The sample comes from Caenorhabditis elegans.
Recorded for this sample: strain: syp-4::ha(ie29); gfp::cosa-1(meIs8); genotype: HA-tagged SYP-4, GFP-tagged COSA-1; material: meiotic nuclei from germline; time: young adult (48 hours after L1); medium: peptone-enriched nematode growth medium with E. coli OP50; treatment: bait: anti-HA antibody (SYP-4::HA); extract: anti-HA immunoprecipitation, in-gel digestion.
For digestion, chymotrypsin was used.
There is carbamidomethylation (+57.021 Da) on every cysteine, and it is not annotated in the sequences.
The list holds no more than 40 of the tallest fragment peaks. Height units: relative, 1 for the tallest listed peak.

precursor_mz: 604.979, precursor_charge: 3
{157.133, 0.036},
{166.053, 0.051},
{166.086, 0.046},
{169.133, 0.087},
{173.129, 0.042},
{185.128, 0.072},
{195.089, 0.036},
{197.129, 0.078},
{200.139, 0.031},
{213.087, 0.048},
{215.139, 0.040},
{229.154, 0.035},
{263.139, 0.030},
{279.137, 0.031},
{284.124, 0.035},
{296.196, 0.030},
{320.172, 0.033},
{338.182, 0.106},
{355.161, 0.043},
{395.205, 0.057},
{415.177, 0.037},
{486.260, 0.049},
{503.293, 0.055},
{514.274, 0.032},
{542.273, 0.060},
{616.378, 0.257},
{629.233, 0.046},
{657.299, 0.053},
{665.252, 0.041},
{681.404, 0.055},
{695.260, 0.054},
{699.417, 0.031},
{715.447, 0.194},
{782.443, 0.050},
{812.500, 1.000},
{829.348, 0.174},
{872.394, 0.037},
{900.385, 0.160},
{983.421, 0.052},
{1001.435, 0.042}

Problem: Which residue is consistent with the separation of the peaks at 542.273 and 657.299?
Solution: Measured gap 115.026 versus residue mass 115.027: a match to asparagine (N) with deamidation.

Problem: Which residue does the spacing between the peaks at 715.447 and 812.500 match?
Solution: Gap 97.053: proline (P), residue mass 97.053.

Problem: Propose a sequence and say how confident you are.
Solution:
1) SLHGFN[+0.9840]GDATPVIRGSAL (99%)

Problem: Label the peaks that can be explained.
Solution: 503.293 y5, 616.378 y6, 715.447 y7, 812.500 y8, 338.182 b3, 395.205 b4, 542.273 b5, 657.299 b6, 829.348 b8, 415.177 b8++, 900.385 b9, 1001.435 b10, 185.128 y2-H2O, 320.172 b3-H2O, 983.421 b10-H2O, 173.129 a2, 514.274 a5, 872.394 a9, 169.133 int(PV-CO), 195.089 int(HG), 197.129 int(PV)